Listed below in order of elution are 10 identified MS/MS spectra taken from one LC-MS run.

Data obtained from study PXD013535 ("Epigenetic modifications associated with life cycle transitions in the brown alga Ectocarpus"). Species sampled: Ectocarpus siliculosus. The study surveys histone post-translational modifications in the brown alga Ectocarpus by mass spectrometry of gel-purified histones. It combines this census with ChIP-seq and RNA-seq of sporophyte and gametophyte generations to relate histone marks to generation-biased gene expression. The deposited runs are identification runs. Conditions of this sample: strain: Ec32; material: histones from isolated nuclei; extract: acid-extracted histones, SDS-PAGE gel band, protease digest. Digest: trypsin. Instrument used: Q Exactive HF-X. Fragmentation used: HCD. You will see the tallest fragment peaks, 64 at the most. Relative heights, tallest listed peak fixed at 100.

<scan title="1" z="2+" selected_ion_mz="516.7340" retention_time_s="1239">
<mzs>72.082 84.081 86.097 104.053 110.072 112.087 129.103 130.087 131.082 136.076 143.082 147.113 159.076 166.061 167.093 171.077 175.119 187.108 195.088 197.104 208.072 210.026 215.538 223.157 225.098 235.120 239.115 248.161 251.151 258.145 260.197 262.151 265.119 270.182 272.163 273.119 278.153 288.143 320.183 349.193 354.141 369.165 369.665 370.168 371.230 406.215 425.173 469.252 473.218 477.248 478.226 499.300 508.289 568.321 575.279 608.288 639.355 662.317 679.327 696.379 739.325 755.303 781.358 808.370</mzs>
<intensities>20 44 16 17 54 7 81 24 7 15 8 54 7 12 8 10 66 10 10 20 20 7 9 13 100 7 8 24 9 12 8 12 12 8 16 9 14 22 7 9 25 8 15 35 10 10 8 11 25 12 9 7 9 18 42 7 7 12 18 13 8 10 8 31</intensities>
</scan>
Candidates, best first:
1. SHEAMAGAMK	99%
Peak labels:
| m/z | ion |
|---|---|
| 84.081 | immonium K-NH3 |
| 104.053 | immonium M |
| 110.072 | immonium H |
| 129.103 | y1-H2O |
| 130.087 | y1-NH3 |
| 147.113 | y1 |
| 197.104 | a2 |
| 225.098 | b2 |
| 278.153 | y2 |
| 349.193 | y3 |
| 354.141 | b3 |
| 406.215 | y4 |
| 473.218 | y9 2+ |
| 477.248 | y5 |
| 608.288 | y6 |
| 679.327 | y7 |
| 808.370 | y8 |

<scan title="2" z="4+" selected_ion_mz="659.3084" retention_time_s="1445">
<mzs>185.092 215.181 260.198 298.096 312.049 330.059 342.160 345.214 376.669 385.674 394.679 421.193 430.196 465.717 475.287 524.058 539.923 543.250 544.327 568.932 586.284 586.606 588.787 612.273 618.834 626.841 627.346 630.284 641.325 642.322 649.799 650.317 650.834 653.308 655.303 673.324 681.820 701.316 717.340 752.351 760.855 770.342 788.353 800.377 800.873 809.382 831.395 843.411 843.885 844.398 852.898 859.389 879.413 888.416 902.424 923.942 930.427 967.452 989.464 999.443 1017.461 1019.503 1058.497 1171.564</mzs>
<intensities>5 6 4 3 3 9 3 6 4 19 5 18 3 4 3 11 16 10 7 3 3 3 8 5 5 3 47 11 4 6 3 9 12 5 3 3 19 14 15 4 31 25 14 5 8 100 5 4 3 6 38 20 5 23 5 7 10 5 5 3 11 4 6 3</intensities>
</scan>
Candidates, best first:
1. RAEADSASAASPSAGETGSAENQASRR	90%
Peak labels:
| m/z | ion |
|---|---|
| 185.092 | int(SP) |
| 342.160 | b7-H2O 2+ |
| 385.674 | b8-H2O 2+ |
| 394.679 | b8 2+ |
| 421.193 | b9-H2O 2+ |
| 430.196 | b9 2+ |
| 465.717 | b10 2+ |
| 539.923 | y16 3+ |
| 543.250 | b5 |
| 568.932 | y17 3+ |
| 588.787 | y11 2+ |
| 612.273 | b6-H2O |
| 630.284 | b6 |
| 653.308 | y12 2+ |
| 673.324 | a7 |
| 681.820 | y13 2+ |
| 701.316 | b7 |
| 717.340 | y14 2+ |
| 760.855 | y15 2+ |
| 770.342 | b8-H2O |
| 788.353 | b8 |
| 800.377 | y16-H2O 2+ |
| 800.873 | y16-NH3 2+ |
| 809.382 | y16 2+ |
| 831.395 | a9 |
| 843.411 | y7-NH3 |
| 843.885 | y17-H2O 2+ |
| 852.898 | y17 2+ |
| 859.389 | b9 |
| 879.413 | y18-H2O 2+ |
| 888.416 | y18 2+ |
| 923.942 | y19 2+ |
| 930.427 | b10 |
| 967.452 | y20 2+ |
| 989.464 | a11 |
| 999.443 | b11-H2O |
| 1017.461 | b11 |
| 1058.497 | y10-NH3 |

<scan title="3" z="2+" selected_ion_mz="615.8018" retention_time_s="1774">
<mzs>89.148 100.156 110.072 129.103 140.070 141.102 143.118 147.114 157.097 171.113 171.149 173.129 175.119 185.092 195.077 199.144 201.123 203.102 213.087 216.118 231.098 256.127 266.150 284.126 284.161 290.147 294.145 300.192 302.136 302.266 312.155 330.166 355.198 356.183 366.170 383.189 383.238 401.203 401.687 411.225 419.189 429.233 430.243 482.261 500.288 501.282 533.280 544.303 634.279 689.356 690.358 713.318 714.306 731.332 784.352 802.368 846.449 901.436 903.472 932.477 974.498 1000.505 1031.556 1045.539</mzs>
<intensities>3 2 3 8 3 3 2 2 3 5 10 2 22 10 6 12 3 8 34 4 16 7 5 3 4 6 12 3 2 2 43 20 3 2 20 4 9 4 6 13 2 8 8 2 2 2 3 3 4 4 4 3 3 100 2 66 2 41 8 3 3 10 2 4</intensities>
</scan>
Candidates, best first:
1. ETVVAPTNEDR	99%
Peak labels:
| m/z | ion |
|---|---|
| 143.118 | int(VA-CO) |
| 171.113 | int(VA) |
| 171.149 | int(VV-CO) |
| 173.129 | int(TV-CO) |
| 175.119 | y1 |
| 199.144 | int(VV) |
| 201.123 | int(TV) |
| 203.102 | a2 |
| 213.087 | b2-H2O |
| 231.098 | b2 |
| 290.147 | y2 |
| 300.192 | int(TVV) |
| 312.155 | b3-H2O |
| 330.166 | b3 |
| 366.170 | y6 2+ |
| 401.687 | y7 2+ |
| 411.225 | b4-H2O |
| 419.189 | y3 |
| 429.233 | b4 |
| 482.261 | b5-H2O |
| 634.279 | y5 |
| 713.318 | y6-H2O |
| 714.306 | y6-NH3 |
| 731.332 | y6 |
| 784.352 | y7-H2O |
| 802.368 | y7 |
| 901.436 | y8 |
| 1000.505 | y9 |

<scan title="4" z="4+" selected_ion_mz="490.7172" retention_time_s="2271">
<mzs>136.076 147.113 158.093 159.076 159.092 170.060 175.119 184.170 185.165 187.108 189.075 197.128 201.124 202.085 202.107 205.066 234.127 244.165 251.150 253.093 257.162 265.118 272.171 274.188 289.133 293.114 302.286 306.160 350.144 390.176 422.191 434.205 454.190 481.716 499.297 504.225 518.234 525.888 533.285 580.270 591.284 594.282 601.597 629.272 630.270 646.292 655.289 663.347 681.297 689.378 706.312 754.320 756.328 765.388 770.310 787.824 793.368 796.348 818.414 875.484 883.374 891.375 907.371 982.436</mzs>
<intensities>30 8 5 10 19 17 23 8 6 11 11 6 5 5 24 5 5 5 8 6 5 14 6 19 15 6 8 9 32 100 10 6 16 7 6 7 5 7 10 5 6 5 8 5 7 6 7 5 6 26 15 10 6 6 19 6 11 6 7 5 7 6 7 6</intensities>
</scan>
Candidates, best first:
1. ASGGLHNDMAVHDFDM[Oxidation]AR	90%
Peak labels:
| m/z | ion |
|---|---|
| 158.093 | y1-NH3 |
| 159.076 | b2 |
| 175.119 | y1 |
| 422.191 | y7-CH4SO 2+ |
| 454.190 | y7 2+ |
| 518.234 | b11-H2O 2+ |
| 630.270 | y17 3+ |
| 655.289 | y5 |
| 706.312 | y6-CH4SO |
| 770.310 | y6 |
| 787.824 | y13 2+ |
| 883.374 | b9 |
| 907.371 | y7 |

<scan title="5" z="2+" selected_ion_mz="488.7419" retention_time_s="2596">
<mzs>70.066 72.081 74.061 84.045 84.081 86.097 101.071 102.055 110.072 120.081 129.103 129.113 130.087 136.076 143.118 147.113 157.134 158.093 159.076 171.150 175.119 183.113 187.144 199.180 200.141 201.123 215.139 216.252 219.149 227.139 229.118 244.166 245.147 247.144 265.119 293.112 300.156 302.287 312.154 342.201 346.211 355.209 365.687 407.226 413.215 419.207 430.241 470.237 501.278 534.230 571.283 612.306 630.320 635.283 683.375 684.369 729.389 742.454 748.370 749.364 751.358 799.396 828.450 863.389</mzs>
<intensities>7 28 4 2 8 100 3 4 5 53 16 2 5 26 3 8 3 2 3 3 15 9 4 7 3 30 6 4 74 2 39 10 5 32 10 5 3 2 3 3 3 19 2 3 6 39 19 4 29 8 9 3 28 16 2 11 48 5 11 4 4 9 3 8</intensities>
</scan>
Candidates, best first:
1. LDLTDPM[Oxidation]R	99%
Peak labels:
| m/z | ion |
|---|---|
| 70.066 | immonium P |
| 74.061 | immonium T |
| 86.097 | immonium L/I |
| 129.113 | immonium R |
| 158.093 | y1-NH3 |
| 175.119 | y1 |
| 201.123 | a2 |
| 229.118 | b2 |
| 342.201 | b3 |
| 355.209 | y3-CH4SO |
| 365.687 | y6-H2O 2+ |
| 419.207 | y3 |
| 470.237 | y4-CH4SO |
| 534.230 | y4 |
| 571.283 | y5-CH4SO |
| 635.283 | y5 |
| 684.369 | y6-CH4SO |
| 748.370 | y6 |
| 799.396 | y7-CH4SO |
| 863.389 | y7 |
Another precursor seems to contribute: FVVEAPSAR, 2+, precursor 488.27. Ions: b2 247.144, b3 346.211, y4 430.241, y5 501.278, y6 630.320, y7 729.389

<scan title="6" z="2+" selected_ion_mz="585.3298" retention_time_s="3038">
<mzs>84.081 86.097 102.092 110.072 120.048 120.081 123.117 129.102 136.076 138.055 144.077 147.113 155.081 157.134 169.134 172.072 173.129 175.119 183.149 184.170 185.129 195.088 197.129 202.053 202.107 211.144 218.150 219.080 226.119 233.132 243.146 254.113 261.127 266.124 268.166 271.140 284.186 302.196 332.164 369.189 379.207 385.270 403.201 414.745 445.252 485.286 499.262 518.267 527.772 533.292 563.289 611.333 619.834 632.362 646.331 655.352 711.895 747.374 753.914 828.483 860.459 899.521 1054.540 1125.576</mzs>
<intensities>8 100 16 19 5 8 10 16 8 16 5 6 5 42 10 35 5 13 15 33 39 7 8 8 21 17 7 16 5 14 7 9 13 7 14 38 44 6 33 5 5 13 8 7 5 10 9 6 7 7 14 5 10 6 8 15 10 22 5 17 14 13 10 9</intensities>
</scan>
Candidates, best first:
1. NGVAPVVSLDAK	99%
Peak labels:
| m/z | ion |
|---|---|
| 84.081 | immonium K-NH3 |
| 86.097 | immonium L/I |
| 129.102 | y1-H2O |
| 144.077 | a2 |
| 147.113 | y1 |
| 172.072 | b2 |
| 218.150 | y2 |
| 243.146 | a3 |
| 254.113 | b3-NH3 |
| 268.166 | int(VAP) |
| 271.140 | b3 |
| 414.745 | y8 2+ |
| 533.292 | y5 |
| 632.362 | y6 |
| 828.483 | y8 |
| 899.521 | y9 |
Another precursor seems to contribute: IAM[Oxidation]LAIAGHLTQQNTR, 3+, precursor 585.32. Ions: y1 175.119, b2 185.129, b3 332.164, b4 445.252, y4 518.267, y5 646.331, y6 747.374, y7 860.459, y9 1054.540, y10 1125.576

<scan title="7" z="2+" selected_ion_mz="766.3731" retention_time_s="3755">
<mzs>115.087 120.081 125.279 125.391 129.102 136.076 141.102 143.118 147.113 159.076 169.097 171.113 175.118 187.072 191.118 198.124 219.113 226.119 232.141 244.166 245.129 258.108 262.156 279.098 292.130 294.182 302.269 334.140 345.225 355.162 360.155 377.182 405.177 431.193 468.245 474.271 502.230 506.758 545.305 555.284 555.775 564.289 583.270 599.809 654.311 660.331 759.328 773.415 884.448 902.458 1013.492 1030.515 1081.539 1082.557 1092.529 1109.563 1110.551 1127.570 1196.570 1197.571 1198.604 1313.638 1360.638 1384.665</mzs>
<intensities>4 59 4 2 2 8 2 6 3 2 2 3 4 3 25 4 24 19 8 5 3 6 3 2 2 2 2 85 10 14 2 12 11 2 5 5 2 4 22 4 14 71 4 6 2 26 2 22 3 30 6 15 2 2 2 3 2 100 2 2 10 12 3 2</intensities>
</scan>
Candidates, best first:
1. FADAPQEIDAELGR	99%
Peak labels:
| m/z | ion |
|---|---|
| 120.081 | immonium F |
| 141.102 | int(AP-CO) |
| 143.118 | int(LG-CO) |
| 159.076 | int(AD-CO) |
| 169.097 | int(AP) |
| 171.113 | int(LG) |
| 175.118 | y1 |
| 187.072 | int(AD) |
| 191.118 | a2 |
| 198.124 | int(PQ-CO) |
| 219.113 | b2 |
| 226.119 | int(PQ) |
| 232.141 | y2 |
| 258.108 | int(QE) |
| 334.140 | b3 |
| 345.225 | y3 |
| 355.162 | int(PQE) |
| 377.182 | a4 |
| 405.177 | b4 |
| 468.245 | int(PQEI) |
| 474.271 | y4 |
| 502.230 | b5 |
| 506.758 | y9-H2O 2+ |
| 545.305 | y5 |
| 555.284 | y10-H2O 2+ |
| 555.775 | y10-NH3 2+ |
| 564.289 | y10 2+ |
| 583.270 | int(PQEID) |
| 599.809 | y11 2+ |
| 654.311 | int(PQEIDA) |
| 660.331 | y6 |
| 759.328 | b7 |
| 773.415 | y7 |
| 884.448 | y8-H2O |
| 902.458 | y8 |
| 1013.492 | y9-NH3 |
| 1030.515 | y9 |
| 1109.563 | y10-H2O |
| 1110.551 | y10-NH3 |
| 1127.570 | y10 |
| 1198.604 | y11 |
| 1313.638 | y12 |
| 1384.665 | y13 |

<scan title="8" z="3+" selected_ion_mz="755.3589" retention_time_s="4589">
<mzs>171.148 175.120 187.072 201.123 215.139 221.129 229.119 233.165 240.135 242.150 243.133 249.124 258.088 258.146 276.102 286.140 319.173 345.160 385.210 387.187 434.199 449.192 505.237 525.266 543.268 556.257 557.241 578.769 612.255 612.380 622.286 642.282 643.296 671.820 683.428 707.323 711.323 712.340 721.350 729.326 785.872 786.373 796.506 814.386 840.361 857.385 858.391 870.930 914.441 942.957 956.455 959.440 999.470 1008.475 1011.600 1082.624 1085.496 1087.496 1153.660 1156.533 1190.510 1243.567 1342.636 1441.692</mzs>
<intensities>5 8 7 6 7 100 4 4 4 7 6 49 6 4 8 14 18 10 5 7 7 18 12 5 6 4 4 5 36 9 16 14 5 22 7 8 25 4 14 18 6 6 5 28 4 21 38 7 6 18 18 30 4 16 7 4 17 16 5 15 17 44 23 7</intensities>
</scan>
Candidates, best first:
1. TFMGSLGEVVSAEVQSHADSGR	99%
Peak labels:
| m/z | ion |
|---|---|
| 175.120 | y1 |
| 187.072 | int(GE) |
| 201.123 | int(SL) |
| 221.129 | a2 |
| 229.119 | int(EV) |
| 240.135 | int(GSL-H2O) |
| 249.124 | b2 |
| 258.088 | int(MGS-H2O) |
| 258.146 | int(GSL) |
| 276.102 | int(MGS) |
| 286.140 | int(GEV) |
| 319.173 | y3 |
| 385.210 | int(GEVV) |
| 387.187 | int(SLGE) |
| 434.199 | y4 |
| 505.237 | y5 |
| 578.769 | y11 2+ |
| 622.286 | y12 2+ |
| 671.820 | y13 2+ |
| 711.323 | y7-H2O |
| 721.350 | y14 2+ |
| 729.326 | y7 |
| 785.872 | y15 2+ |
| 786.373 | y15 2+ iso1 |
| 814.386 | y16 2+ |
| 840.361 | y8-NH3 |
| 857.385 | y8 |
| 870.930 | y17 2+ |
| 914.441 | y18 2+ |
| 942.957 | y19 2+ |
| 956.455 | y9 |
| 999.470 | y20-H2O 2+ |
| 1008.475 | y20 2+ |
| 1085.496 | y10 |
| 1156.533 | y11 |
| 1243.567 | y12 |
| 1342.636 | y13 |
| 1441.692 | y14 |

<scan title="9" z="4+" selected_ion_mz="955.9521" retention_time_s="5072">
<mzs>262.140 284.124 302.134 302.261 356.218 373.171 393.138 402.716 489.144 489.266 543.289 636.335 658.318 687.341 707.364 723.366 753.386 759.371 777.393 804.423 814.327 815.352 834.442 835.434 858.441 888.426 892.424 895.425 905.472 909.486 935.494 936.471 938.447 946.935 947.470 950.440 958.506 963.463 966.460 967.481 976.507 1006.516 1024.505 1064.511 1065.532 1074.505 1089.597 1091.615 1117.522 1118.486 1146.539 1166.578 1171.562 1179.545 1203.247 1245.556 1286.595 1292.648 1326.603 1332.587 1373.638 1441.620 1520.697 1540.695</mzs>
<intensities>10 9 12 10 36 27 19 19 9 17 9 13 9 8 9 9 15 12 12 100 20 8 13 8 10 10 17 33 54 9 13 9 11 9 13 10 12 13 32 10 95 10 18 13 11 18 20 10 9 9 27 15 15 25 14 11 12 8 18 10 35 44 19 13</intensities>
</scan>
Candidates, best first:
1. LELIESVAAATEKGDADSQADEEDDEIATPAFNIDK	90%
Peak labels:
| m/z | ion |
|---|---|
| 262.140 | y2 |
| 284.124 | int(ATE-H2O) |
| 302.134 | int(ATE) |
| 356.218 | b3 |
| 373.171 | int(AATE) |
| 402.716 | y7 2+ |
| 489.144 | int(DEED) |
| 489.266 | y4 |
| 543.289 | int(PAFNI) |
| 636.335 | y5 |
| 658.318 | int(PAFNID) |
| 707.364 | y6 |
| 804.423 | y7 |
| 892.424 | b18-NH3 2+ |
| 905.472 | y8 |
| 946.935 | y17 2+ |
| 958.506 | y9-H2O |
| 976.507 | y9 |
| 1089.597 | y10 |

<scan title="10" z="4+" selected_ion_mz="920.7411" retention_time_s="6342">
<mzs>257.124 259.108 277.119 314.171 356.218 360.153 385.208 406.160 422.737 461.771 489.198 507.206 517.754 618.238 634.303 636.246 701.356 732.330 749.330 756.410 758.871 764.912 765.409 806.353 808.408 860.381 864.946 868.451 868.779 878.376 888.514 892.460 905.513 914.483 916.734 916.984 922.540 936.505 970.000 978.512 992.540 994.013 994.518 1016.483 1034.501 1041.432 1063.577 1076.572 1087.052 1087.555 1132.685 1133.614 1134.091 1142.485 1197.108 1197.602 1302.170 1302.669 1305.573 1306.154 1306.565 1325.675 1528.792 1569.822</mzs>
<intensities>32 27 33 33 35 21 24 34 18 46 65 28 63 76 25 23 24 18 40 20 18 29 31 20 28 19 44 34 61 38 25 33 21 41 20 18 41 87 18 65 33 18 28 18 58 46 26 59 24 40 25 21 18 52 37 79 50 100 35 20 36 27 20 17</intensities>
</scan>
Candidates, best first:
1. HTLEIIHLLTDQNPVQVLVDAVINSGPREDSTR	90%
Peak labels:
| m/z | ion |
|---|---|
| 356.218 | int(LEI) |
| 385.208 | int(VDAV) |
| 422.737 | b7 2+ |
| 701.356 | y13 2+ |
| 758.871 | y14 2+ |
| 764.912 | b13 2+ |
| 765.409 | b13 2+ iso1 |
| 808.408 | y15 2+ |
| 864.946 | y16 2+ |
| 914.483 | y17 2+ |
| 970.000 | y18-NH3 2+ |
| 978.512 | y18 2+ |
| 1076.572 | y20 2+ |
| 1528.792 | b13 |